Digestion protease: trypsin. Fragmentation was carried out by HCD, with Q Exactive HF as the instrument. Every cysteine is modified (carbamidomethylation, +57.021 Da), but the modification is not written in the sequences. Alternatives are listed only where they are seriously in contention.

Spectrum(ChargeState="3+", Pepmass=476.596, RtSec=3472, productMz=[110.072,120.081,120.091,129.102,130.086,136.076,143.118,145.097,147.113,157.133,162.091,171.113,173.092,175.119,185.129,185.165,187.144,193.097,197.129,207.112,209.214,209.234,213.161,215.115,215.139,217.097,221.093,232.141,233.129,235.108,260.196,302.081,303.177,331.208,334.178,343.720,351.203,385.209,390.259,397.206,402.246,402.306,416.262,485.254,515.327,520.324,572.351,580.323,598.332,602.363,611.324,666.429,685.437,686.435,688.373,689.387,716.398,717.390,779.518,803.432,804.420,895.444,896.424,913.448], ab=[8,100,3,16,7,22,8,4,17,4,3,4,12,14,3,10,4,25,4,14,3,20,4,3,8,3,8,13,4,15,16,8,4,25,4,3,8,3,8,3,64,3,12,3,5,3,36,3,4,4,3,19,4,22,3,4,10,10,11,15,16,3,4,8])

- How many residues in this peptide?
  Length: 14 residues.

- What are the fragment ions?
  175.119 -> y1 +R | 232.141 -> y2 +G | 331.208 -> y3 +V | 402.246 -> y4 +A | 515.327 -> y5 +L | 572.351 -> y6 +G | 716.398 -> y8 +GS | 485.254 -> b4 | 598.332 -> b5 +L | 385.209 -> b7^2+ +NG | 913.448 -> b9 +SG | 215.115 -> y2-17 | 580.323 -> b5-18 | 895.444 -> b9-18 | 896.424 -> b9-17 | 143.118 -> int GL-28 | 157.133 -> int LA-28 | 171.113 -> int GL | 185.129 -> int LA | 187.144 -> int TL-28 | 197.129 -> int TL-18 | 215.139 -> int TL | 110.072 -> immonium H | 120.081 -> immonium F

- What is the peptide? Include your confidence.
  FVHTLNGSGLAVGR (very high, 99%)

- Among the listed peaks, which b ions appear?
  b4, b5, b7 and b9.

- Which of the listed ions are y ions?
  y1, y2, y3, y4, y5, y6 and y8.

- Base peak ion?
  The signal at m/z 120.081 is annotated immonium F: the immonium ion of phenylalanine.

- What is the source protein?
  Serine--tRNA ligase (serS, A0A3Q8CB08, Liquorilactobacillus hordei), residues 376 to 389; the same sequence is also encoded elsewhere (other genes: 1).